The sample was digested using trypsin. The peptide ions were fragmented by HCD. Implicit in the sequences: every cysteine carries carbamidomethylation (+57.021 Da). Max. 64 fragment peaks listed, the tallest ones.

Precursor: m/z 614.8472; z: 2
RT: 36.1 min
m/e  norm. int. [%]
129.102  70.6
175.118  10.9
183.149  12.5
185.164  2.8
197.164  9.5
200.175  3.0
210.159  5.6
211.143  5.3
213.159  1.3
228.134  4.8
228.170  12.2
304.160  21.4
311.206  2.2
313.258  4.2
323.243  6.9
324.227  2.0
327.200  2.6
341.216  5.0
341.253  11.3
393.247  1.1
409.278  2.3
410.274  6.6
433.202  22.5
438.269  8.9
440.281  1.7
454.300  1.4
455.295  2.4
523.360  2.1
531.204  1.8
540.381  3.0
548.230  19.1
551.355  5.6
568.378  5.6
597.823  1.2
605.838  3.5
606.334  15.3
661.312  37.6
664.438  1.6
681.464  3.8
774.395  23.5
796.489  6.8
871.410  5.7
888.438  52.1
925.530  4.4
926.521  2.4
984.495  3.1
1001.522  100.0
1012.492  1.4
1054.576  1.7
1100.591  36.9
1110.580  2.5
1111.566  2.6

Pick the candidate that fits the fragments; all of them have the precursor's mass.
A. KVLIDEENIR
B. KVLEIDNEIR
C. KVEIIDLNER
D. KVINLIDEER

KVINLIDEER, listed as D. Looking at matched b and y ions, we get 7 for A, 7 for B, 7 for C and 17 for D.

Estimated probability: 99%
Annotation: 1001.522 (y8), 888.438 (y7), 661.312 (y5), 1100.591 (y9), 774.395 (y6), 433.202 (y3), 304.160 (y2), 548.230 (y4), 606.334 (precursor-NH3^2+), 228.170 (b2), 341.253 (b3), 175.118 (y1), 438.269 (b4-NH3), 323.243 (b3-H2O), 796.489 (b7), 871.410 (y7-NH3), 568.378 (b5), 551.355 (b5-NH3), 210.159 (b2-H2O), 211.143 (b2-NH3), 341.216 (internal INL), 228.134 (internal IN), 925.530 (b8), 313.258 (a3), 681.464 (b6), 605.838 (precursor-H2O^2+), 984.495 (y8-NH3), 200.175 (a2), 540.381 (a5), 185.164 (internal VI-CO), 327.200 (internal VIN), 455.295 (b4), 324.227 (b3-NH3), 531.204 (y4-NH3), 1054.576 (b9), 440.281 (internal VINL), 664.438 (b6-NH3), 454.300 (internal INLI), 213.159 (internal VI)